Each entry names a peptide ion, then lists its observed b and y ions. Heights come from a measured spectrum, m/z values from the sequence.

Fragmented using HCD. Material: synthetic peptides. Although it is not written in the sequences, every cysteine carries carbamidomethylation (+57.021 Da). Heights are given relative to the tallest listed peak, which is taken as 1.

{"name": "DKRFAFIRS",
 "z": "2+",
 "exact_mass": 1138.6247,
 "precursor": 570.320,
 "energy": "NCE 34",
 "productMz": [106.0499,244.1292,262.1510,383.2057,400.2303,448.7587,512.8062,517.7983,522.3035,593.3406,740.4090,765.4042,878.4883],
 "intensity": [0.030,0.020,0.010,0.030,0.020,0.040,1.000,0.060,0.020,0.030,0.060,0.020,0.010],
 "label": ["y1","b2","y2","b6^2+","b3","y7^2+","y8^2+","b8^2+","y4","y5","y6","b6","b7"]}

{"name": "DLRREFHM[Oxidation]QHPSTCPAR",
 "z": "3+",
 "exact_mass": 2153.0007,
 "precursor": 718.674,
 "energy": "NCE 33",
 "productMz": [175.1190,335.6852,343.2088,394.6896,463.2191,477.7488,503.2395,541.3205,551.2665,600.7661,604.2872,615.2958,788.3719,925.4308,990.4518,1053.4894],
 "intensity": [0.461,0.077,0.077,0.103,0.077,0.077,0.051,0.051,0.051,0.026,0.051,0.051,1.000,0.154,0.026,0.051],
 "label": ["y1","b5^2+","y3","y7^2+","y8^2+","b7^2+","y4","b4","b8^2+","y10^2+","y5","b9^2+","y7","y8","b16^2+","y9"]}

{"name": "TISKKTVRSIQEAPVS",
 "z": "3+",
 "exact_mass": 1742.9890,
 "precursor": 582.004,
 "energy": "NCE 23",
 "productMz": [106.0499,215.1390,302.1711,373.2082,621.8801,686.4014,721.9199,765.4359,770.4463,819.9805],
 "intensity": [0.210,0.030,0.200,0.010,0.020,0.070,1.000,0.010,0.040,0.530],
 "label": ["y1","b2","y3","y4","b11^2+","b12^2+","y13^2+","y14^2+","b14^2+","b15^2+"]}

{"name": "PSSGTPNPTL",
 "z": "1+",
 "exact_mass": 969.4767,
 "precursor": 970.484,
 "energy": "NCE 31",
 "productMz": [185.0921,233.1496,329.1456,330.2024,430.1932,444.2453,527.2460,541.2980,641.2889,642.3457,738.3417,786.3992,839.3893,873.4312],
 "intensity": [0.040,0.060,0.040,1.000,0.240,0.080,0.060,0.950,0.300,0.070,0.050,0.040,0.080,0.030],
 "label": ["b2","y2","b4","y3","b5","y4","b6","y5","b7","y6","b8","y8","b9","y9"]}

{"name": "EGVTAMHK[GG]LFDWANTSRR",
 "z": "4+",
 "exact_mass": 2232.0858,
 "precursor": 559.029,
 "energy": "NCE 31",
 "productMz": [175.1190,187.0713,286.1397,352.6935,445.7332,503.2467,548.9500,576.7809,592.6301,616.3091,633.3229,649.9917,683.0145,702.0217,754.3918,822.9213,888.4415,890.4591,923.9601,974.4839],
 "intensity": [0.040,0.070,0.020,0.030,0.390,0.170,0.370,0.390,0.460,0.720,0.230,1.000,0.070,0.110,0.250,0.160,0.080,0.020,0.030,0.030],
 "label": ["y1","b2","b3","y6^2+","y7^2+","y8^2+","y12^3+","y9^2+","y13^3+","y14^3+","y10^2+","y15^3+","y16^3+","y17^3+","y11^2+","y12^2+","y13^2+","y7","y14^2+","y15^2+"]}

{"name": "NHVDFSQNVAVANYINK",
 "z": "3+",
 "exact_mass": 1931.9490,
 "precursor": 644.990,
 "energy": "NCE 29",
 "productMz": [147.1128,252.1091,261.1557,307.1401,326.1767,350.6561,351.1775,374.2398,411.2294,414.6854,446.7480,466.2045,471.7068,496.2822,521.2410,537.3031,556.7596,613.2729,641.8124,651.3461,700.3049,722.3832,734.3832,780.3655,821.4516,828.3635,892.4887,942.4064,991.5571,1041.4749,1105.6000,1112.5120],
 "intensity": [0.140,0.130,0.240,0.010,0.010,0.080,0.130,0.130,0.060,0.050,0.020,0.120,0.510,0.020,0.380,0.110,0.130,0.330,0.010,0.210,0.190,0.660,0.080,0.030,0.570,0.300,1.000,0.610,0.140,0.080,0.050,0.090],
 "label": ["y1","b2","y2","b5^2+","y5^2+","b6^2+","b3","y3","y7^2+","b7^2+","y8^2+","b4","b8^2+","y9^2+","b9^2+","y4","b10^2+","b5","b12^2+","y5","b6","y6","y13^2+","b14^2+","y7","b7","y8","b8","y9","b9","y10","b10"]}

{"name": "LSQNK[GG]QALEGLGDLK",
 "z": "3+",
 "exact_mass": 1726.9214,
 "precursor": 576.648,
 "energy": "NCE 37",
 "productMz": [147.1128,201.1234,260.1969,329.1819,375.2238,407.2143,432.2453,442.7329,443.2249,545.3293,602.3508,685.3628,731.3934,764.4099,813.4213,844.4775,884.4584,915.5146,1043.5731],
 "intensity": [0.610,0.500,0.790,0.090,0.140,0.090,0.580,0.070,0.140,0.200,1.000,0.170,0.820,0.060,0.080,0.410,0.100,0.290,0.120],
 "label": ["y1","b2","y2","b3","y3","b6^2+","y4","b7^2+","b4","y5","y6","b5","y7","y13^2+","b6","y8","b7","y9","y10"]}

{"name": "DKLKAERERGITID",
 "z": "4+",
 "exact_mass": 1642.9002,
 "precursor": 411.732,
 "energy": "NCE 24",
 "productMz": [134.0448,244.1292,343.1976,357.2133,432.9176,461.2606,466.6002,467.6001,504.2949,556.3453,648.8727,685.3879,699.3966,700.8964],
 "intensity": [0.500,0.030,0.030,0.020,0.030,0.070,1.000,0.040,0.460,0.010,0.010,0.040,0.480,0.010],
 "label": ["y1","b2","b6^2+","b3","b11^3+","y4","b12^3+","y12^3+","b13^3+","b5","b11^2+","b6","b12^2+","y12^2+"]}

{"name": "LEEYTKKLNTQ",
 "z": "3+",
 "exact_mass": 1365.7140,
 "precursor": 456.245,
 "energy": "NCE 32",
 "productMz": [147.0764,243.1339,248.1241,362.1670,372.1765,416.7480,475.2511,498.2797,562.8010,603.3461,627.3223,731.4410,832.4887,892.4775,995.5520],
 "intensity": [1.000,0.470,0.420,0.040,0.080,0.110,0.040,0.250,0.260,0.280,0.460,0.270,0.310,0.060,0.120],
 "label": ["y1","b2","y2","y3","b3","y7^2+","y4","y8^2+","y9^2+","y5","y10^2+","y6","y7","b7","y8"]}

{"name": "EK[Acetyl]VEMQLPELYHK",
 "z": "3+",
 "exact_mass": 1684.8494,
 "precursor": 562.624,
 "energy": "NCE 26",
 "productMz": [147.1128,284.1717,300.1554,330.1571,393.7109,399.2238,447.2350,450.2529,528.2664,560.3191,579.8024,644.3237,659.3069,689.3617,693.8579,786.4145,787.3655,899.4985,900.4495,1027.5571],
 "intensity": [0.020,0.030,0.090,0.020,0.490,0.030,0.050,0.030,0.090,0.050,0.080,0.140,0.110,0.050,0.180,1.000,0.300,0.120,0.050,0.020],
 "label": ["y1","y2","b2","b5^2+","y6^2+","b3","y3","y7^2+","b4","y4","y9^2+","y10^2+","b5","y5","y11^2+","y6","b6","y7","b7","y8"]}